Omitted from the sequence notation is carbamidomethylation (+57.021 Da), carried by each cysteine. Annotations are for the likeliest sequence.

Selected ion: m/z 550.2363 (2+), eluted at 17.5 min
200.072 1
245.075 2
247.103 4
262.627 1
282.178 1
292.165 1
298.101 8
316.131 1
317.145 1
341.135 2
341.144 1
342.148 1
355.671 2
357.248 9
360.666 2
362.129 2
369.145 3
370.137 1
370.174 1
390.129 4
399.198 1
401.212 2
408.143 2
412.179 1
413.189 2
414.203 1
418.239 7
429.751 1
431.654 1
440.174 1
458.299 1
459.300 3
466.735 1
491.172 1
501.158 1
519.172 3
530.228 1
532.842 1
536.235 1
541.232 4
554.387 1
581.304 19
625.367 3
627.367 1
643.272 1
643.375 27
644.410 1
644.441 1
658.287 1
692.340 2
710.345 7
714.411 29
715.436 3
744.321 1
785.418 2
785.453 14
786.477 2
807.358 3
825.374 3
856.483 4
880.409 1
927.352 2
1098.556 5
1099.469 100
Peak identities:
- a2, 247.103
- y5^2+, 355.671
- a3, 362.129
- b3, 390.129
- y3-17, 401.212
- y6^2+, 413.189
- y3, 418.239
- b4-18, 501.158
- b4, 519.172
- int(DEYK), 536.235
- prec-18^2+, 541.232
- y4, 581.304
- y5-18, 692.340
- y5, 710.345
- y6-18, 807.358
- y6, 825.374
- prec, 1099.469
Candidate: [Gln->pyro-Glu]-QYDEYKDR (confident)
PTMs: cyclisation to pyroglutamate on the N-terminus; Chemical formula: C48H66N12O18; Mass error: -3.4 ppm; Explained intensity: 52%; From protein: Transcription termination/antitermination protein NusA (nusA, A0A0H3C3M7); Position in protein: 136-143
Apparently also in the isolation window: EDAAAGQTPIK [z=2] - b2 245.075, y3 357.248, y4 458.299, y6 643.375, y7 714.411, y8 785.453, y9 856.483

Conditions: Derived from Caulobacter vibrioides NA1000. The enzyme used for digestion was trypsin. Acquired on timsTOF Pro.